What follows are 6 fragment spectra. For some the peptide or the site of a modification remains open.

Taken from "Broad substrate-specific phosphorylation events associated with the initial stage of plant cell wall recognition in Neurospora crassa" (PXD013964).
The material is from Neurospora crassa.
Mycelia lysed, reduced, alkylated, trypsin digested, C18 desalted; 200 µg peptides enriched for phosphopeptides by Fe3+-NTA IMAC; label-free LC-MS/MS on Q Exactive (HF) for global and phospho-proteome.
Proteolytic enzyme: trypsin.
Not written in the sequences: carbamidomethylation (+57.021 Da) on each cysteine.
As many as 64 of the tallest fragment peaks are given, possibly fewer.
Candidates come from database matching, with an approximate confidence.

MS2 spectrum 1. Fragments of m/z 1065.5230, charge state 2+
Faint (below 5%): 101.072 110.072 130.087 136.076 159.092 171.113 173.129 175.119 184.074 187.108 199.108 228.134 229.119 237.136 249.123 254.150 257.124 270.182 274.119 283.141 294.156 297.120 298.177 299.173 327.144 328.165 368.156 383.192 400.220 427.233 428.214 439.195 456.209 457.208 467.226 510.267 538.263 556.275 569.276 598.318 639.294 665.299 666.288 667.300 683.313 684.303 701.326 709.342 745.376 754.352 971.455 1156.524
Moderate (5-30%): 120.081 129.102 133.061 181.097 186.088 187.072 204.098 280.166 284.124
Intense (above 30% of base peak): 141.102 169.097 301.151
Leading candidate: ANLESWAQANAVEFPTVPAN as its M+1 isotope
Match probability: 98%
Other candidates: none
Species: Neurospora crassa
Precursor neutral mass: 2129.031 Da (M+1 peak)
Order not shown by the fragments: A1-N2, S5-W6, A7-A9, N10-A11, V12-F14, P15-T16
Explained peaks: y1 133.061 | y2 204.098 | y3 301.151 | y4 400.220 | y6 598.318 | b2 186.088 | b3 299.173 | b4 428.214 | b6 701.326 | b9 971.455 | b11 1156.524 | y2-NH3 187.072 | y3-H2O 283.141 | y3-NH3 284.124 | y4-NH3 383.192 | b6-H2O 683.313 | b6-NH3 684.303 | b7-H2O 754.352 | int. PA-CO 141.102 | int. PA 169.097 | int. AV 171.113 | int. PT-H2O 181.097 | int. PT 199.108 | int. NL 228.134 | int. VE 229.119 | int. ANA 257.124 | int. SW 274.119 | int. PTV-H2O 280.166 | int. PTV 298.177 | imm Q 101.072 | imm F 120.081 | imm W 159.092

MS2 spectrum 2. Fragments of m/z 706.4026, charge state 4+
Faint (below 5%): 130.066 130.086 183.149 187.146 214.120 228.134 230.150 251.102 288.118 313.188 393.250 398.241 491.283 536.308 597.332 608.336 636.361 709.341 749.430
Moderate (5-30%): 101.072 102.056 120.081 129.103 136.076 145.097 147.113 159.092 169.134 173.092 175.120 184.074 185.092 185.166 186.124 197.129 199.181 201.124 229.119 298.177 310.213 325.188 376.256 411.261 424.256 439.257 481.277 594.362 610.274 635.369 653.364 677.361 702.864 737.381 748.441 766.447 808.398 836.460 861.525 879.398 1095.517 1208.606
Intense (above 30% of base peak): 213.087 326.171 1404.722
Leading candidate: TAPVQVGLLVPDLIPVISEAMWDTKK as its M+2 isotope
Match probability: 90%
Other candidates: none
Species: Neurospora crassa
Precursor neutral mass: 2821.581 Da (M+2 peak)
Order not shown by the fragments: T1-A2, P3-G7, L9-I14, P15-V16, S18-A20, T24-K25
Explained peaks: y1 147.113 | y3 376.256 | y4 491.283 | y5 677.361 | y6 808.398 | y9 1095.517 | y10 1208.606 | y12 1404.722 | y12++ 702.864 | b2 173.092 | b7 653.364 | b8 766.447 | y1-H2O 129.103 | y1-NH3 130.086 | b8-H2O 748.441 | b9-H2O 861.525 | a2 145.097 | int. SEA 288.118 | int. LVP 310.213 | int. PVQ 325.188 | int. PDL 326.171 | int. QVGL 398.241 | int. PVQV 424.256 | int. PDLI 439.257 | int. PVQVG 481.277 | int. PDLIP 536.308 | int. PVQVGL 594.362 | imm Q 101.072 | imm E 102.056 | imm W 159.092

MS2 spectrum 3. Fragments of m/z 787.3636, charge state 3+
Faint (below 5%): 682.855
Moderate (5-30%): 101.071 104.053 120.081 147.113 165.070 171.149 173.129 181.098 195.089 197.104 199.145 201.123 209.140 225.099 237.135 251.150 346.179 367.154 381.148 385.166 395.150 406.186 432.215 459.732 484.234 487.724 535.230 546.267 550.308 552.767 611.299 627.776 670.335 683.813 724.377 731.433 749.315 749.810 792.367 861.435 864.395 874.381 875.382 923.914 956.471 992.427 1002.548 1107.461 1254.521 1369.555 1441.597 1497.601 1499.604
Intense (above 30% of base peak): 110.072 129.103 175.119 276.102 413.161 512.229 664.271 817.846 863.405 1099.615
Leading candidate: MGSHVVLHGADFDEAKEECAR as its M+2 isotope
Match probability: 99%
Other candidates: none
Species: Neurospora crassa
Precursor neutral mass: 2359.069 Da (M+2 peak)
Order not shown by the fragments: M1-S3, C19-A20
Explained peaks: y1 175.119 | y3 406.186 | y4 535.230 | y5 664.271 | y6 792.367 | y7 863.405 | y8 992.427 | y9 1107.461 | y10 1254.521 | y10++ 627.776 | y11 1369.555 | y13 1497.601 | y13++ 749.315 | y14++ 817.846 | y15++ 874.381 | y16++ 923.914 | b3 276.102 | b4 413.161 | b5 512.229 | b6 611.299 | b7 724.377 | b8 861.435 | b9++ 459.732 | b11++ 552.767 | b13++ 683.813 | y8-H2O++ 487.724 | b4-H2O 395.150 | a4 385.166 | a5 484.234 | int. VV-CO 171.149 | int. HG 195.089 | int. SH-CO 197.104 | int. VV 199.145 | int. HV-CO 209.140 | int. SH 225.099 | int. HV 237.135 | int. LH 251.150 | int. HGAD 381.148 | imm M 104.053 | imm H 110.072 | imm F 120.081 | y13++ 13C 749.810

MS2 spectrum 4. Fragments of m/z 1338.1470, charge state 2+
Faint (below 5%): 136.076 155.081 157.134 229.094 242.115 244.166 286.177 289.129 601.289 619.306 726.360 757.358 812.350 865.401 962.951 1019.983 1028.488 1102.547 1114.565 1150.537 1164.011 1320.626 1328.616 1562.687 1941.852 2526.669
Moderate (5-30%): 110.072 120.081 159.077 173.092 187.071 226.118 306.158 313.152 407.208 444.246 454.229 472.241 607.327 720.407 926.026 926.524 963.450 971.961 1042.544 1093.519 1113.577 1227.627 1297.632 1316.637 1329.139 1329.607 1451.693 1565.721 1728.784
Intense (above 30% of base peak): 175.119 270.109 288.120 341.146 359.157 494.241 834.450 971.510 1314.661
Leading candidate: DATAIFNGGVYN[Deamidated]HSNAAHNLLSTMR
Match probability: 75%
Other candidates: DATAIFNGGVYNHSNAAHNLLSTMR as its M+1 isotope (confidence 10%)
Either deamidation, or the instrument picked a heavier isotope.
Species: Neurospora crassa
Precursor neutral mass: 2674.279 Da
Explained peaks, taking the likeliest candidate: y1 175.119 | y2 306.158 | y3 407.208 | y4 494.241 | y5 607.327 | y6 720.407 | y7 834.450 | y8 971.510 | y9 1042.544 | y10 1113.577 | y11 1227.627 | y12 1314.661 | y13++ 726.360 | y15++ 865.401 | y18++ 971.961 | b2 187.071 | b3 288.120 | b4 359.157 | b5 472.241 | b6 619.306 | b15 1562.687 | y2-NH3 289.129 | y12-NH3 1297.632 | y18-H2O++ 962.951 | y18-NH3++ 963.450 | y19-H2O++ 1019.983 | y20-H2O++ 1093.519 | y21-NH3++ 1150.537 | b3-H2O 270.109 | b4-H2O 341.146 | b5-H2O 454.229 | b6-H2O 601.289 | a2 159.077 | a5 444.246 | precursor-H2O++ 1329.139 | precursor-NH3++ 1329.607 | int. AT-H2O 155.081 | int. AT 173.092 | int. NGG 229.094 | int. TAI 286.177 | imm H 110.072 | imm F 120.081 | imm Y 136.076

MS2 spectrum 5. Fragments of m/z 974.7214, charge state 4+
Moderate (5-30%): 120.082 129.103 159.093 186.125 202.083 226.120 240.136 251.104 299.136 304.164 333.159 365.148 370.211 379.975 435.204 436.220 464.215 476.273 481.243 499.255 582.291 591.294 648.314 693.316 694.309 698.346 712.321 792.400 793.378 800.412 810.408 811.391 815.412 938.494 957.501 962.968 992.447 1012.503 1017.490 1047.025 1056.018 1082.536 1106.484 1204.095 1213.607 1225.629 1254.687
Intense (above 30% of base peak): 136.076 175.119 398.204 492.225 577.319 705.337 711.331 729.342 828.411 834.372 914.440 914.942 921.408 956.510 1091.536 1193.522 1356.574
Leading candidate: YSNVSFIGAQRPHGTPDPVSAVGSLYSNASEGGVGMER as its M+2 isotope
Match probability: 99%
Other candidates: none
Species: Neurospora crassa
Precursor neutral mass: 3894.856 Da (M+2 peak)
Order not shown by the fragments: Y1-S2, S5-I7, G8-D17, V22-L25
Explained peaks: y1 175.119 | y2 304.164 | y3 435.204 | y4 492.225 | y5 591.294 | y6 648.314 | y7 705.337 | y8 834.372 | y9 921.408 | y10 992.447 | y11 1106.484 | y12 1193.522 | y13 1356.574 | b2 251.104 | b3 365.148 | b4 464.215 | b7 811.391 | b17++ 914.440 | b18++ 962.968 | b19++ 1012.503 | b20++ 1056.018 | b21++ 1091.536 | b7-H2O 793.378 | b20-H2O++ 1047.025 | b21-H2O++ 1082.536 | b24-H2O++ 1204.095 | a4 436.220 | int. SN 202.083 | int. IGAQ 370.211 | imm F 120.082 | imm Y 136.076 | b17++ 13C 914.942

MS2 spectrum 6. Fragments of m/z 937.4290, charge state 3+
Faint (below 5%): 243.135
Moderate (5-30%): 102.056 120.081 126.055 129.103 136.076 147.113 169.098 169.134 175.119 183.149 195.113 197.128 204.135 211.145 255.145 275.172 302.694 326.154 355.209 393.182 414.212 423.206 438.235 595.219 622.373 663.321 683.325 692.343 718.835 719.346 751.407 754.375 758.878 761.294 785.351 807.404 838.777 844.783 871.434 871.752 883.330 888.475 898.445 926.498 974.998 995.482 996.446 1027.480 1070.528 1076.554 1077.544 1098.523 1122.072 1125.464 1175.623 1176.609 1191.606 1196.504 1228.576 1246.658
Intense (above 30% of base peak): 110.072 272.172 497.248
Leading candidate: S[Phospho]RSESQGAIEAPPPMPVNGSLADYAGK as its M+1 isotope
Match probability: 40%
Other candidates: SRSES[Phospho]QGAIEAPPPMPVNGSLADYAGK as its M+1 isotope (confidence 25%); SRS[Phospho]ESQGAIEAPPPMPVNGSLADYAGK as its M+1 isotope (confidence 20%)
These differ only in where the modification sits.
Species: Neurospora crassa
Precursor neutral mass: 2809.265 Da (M+1 peak)
Explained peaks, taking the likeliest candidate: y1 147.113 | y2 204.135 | y3 275.172 | y4 438.235 | y10 995.482 | y12 1191.606 | y15++ 758.878 | y16++ 807.404 | b8 883.330 | b10 1125.464 | b11 1196.504 | y1-H2O 129.103 | b8-H3PO4 785.351 | b8-H3PO4++ 393.182 | b9-H3PO4 898.445 | b10-H3PO4 1027.480 | b11-H3PO4 1098.523 | int. PPM 326.154 | int. PPPM 423.206 | imm E 102.056 | imm Y 136.076